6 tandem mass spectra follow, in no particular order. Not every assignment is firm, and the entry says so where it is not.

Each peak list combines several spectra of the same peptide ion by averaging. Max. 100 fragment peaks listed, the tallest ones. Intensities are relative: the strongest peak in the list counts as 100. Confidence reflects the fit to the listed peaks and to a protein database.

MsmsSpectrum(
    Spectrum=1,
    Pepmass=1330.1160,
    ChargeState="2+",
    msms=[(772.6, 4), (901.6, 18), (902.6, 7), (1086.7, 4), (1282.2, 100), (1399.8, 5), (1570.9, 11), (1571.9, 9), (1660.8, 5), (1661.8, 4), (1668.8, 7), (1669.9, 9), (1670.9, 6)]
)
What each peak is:
mz,ion
772.6,y6
901.6,y7
1668.8,y14
1086.7,y9-NH3
1399.8,y12-H3PO4
1570.9,y14-H3PO4
1669.9,y15-H3PO4
1660.8,b16-H3PO4
902.6,y7 13C
1571.9,y14-H3PO4 13C
1661.8,b16-H3PO4 13C
1670.9,y15-H3PO4 13C
Match: SYALVDNEVGNS[Phospho]NISDEENIIKR - very low, 30%; SYALVDNEVGNSNIS[Phospho]DEENIIKR - very low, 20%; S[Phospho]YALVDNEVGNSNISDEENIIKR - very low, 10%

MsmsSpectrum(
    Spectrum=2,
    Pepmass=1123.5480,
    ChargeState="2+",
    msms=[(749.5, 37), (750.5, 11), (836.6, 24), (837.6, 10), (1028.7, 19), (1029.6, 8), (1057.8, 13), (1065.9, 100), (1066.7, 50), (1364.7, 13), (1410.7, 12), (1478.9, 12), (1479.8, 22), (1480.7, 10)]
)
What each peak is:
mz,ion
749.5,y6
836.6,y7
1364.7,y12
1478.9,y13
1410.7,b13
1028.7,b10-H3PO4
1479.8,b14-H2O
750.5,y6 13C
837.6,y7 13C
1029.6,b10-H3PO4 13C
Match: KGSTS[Phospho]NINMIGNLSPQTYIK - very low, 35%; KGS[Phospho]TSNINMIGNLSPQTYIK - very low, 35%; KGST[Phospho]SNINMIGNLSPQTYIK - very low, 20%

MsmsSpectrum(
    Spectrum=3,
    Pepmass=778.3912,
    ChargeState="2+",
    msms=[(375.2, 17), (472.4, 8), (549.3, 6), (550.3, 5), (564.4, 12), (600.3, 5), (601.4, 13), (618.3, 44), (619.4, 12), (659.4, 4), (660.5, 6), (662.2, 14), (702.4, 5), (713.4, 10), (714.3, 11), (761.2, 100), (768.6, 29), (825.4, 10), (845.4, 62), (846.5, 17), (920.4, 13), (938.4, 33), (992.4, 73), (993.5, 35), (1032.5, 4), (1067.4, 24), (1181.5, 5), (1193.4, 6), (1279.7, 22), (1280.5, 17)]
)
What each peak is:
mz,ion
375.2,y3
618.3,y5
845.4,y7
992.4,y8
1279.7,y11
564.4,b5
825.4,b7
938.4,b8
1067.4,b9
1181.5,b10
600.3,y5-H2O
714.3,y6-NH3
920.4,b8-H2O
619.4,y5 13C
846.5,y7 13C
993.5,y8 13C
1280.5,y11 13C
Match: IYSSLFNIENNNK - very high, 99%
Theoretical neutral mass: 1554.7678 Da

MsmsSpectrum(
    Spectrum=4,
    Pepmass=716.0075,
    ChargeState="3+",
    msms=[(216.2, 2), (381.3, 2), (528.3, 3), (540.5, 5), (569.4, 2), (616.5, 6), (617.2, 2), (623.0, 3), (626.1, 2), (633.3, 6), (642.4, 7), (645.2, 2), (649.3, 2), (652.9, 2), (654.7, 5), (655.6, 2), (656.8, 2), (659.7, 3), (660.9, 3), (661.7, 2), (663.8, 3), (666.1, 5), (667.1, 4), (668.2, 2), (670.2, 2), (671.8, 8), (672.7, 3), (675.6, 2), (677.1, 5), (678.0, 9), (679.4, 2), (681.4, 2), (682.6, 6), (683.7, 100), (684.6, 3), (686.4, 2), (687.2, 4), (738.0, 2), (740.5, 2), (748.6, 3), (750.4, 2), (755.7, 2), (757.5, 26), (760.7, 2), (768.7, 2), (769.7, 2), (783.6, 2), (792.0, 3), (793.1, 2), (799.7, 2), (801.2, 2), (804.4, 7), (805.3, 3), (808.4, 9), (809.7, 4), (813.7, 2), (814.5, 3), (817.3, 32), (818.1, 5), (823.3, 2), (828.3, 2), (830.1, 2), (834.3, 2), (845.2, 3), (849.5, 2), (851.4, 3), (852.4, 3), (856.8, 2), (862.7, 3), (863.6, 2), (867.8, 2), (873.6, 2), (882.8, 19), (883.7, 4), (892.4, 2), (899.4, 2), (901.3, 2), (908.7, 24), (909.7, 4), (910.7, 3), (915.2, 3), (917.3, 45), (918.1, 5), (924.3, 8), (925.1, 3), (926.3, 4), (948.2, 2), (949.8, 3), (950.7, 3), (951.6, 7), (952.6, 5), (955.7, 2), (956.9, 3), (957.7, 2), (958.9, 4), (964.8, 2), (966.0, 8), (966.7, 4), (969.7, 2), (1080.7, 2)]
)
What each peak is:
mz,ion
381.3,y3
528.3,y4
804.4,y6
817.3,y13 2+
882.8,y14 2+
966.0,y15 2+
671.8,b11 2+
917.3,y15-H3PO4 2+
740.5,b7-H3PO4
623.0,b11-H3PO4 2+
679.4,b12-H3PO4 2+
683.7,parent-H3PO4 3+
805.3,y6 13C
Match: SKS[Phospho]MPNINDKFLYFFSK - high, 90%; S[Phospho]KSMPNINDKFLYFFSK - very low, 5%
Theoretical neutral mass: 2145.0006 Da

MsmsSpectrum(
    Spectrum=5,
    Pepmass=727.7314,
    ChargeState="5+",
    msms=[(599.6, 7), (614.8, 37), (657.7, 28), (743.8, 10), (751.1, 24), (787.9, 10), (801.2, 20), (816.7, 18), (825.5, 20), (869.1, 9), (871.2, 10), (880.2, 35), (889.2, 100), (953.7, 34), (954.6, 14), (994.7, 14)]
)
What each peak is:
mz,ion
889.2,y15 2+
953.7,y16 2+
801.2,b13 2+
994.7,b16 2+
816.7,b14-H3PO4 2+
Match: KSLHLKET[Phospho]PKDENEEEEENLDEGENVDKEK - low, 40%; KS[Phospho]LHLKETPKDENEEEEENLDEGENVDKEK - very low, 15%

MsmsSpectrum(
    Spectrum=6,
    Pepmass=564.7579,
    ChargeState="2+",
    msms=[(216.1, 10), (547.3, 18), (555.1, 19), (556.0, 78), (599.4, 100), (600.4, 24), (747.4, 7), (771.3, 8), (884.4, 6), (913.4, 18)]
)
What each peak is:
mz,ion
599.4,y5
913.4,y7
216.1,b2
771.3,b7-H3PO4
884.4,b8-H3PO4
556.0,parent-H2O 2+
600.4,y5 13C
Match: TNS[Phospho]FPNQIK - very high, 98%
Theoretical neutral mass: 1127.5012 Da

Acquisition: Material from Plasmodium falciparum was analysed. The fragments were produced by CID. Expect fragment mass errors of up to 0.5 m/z.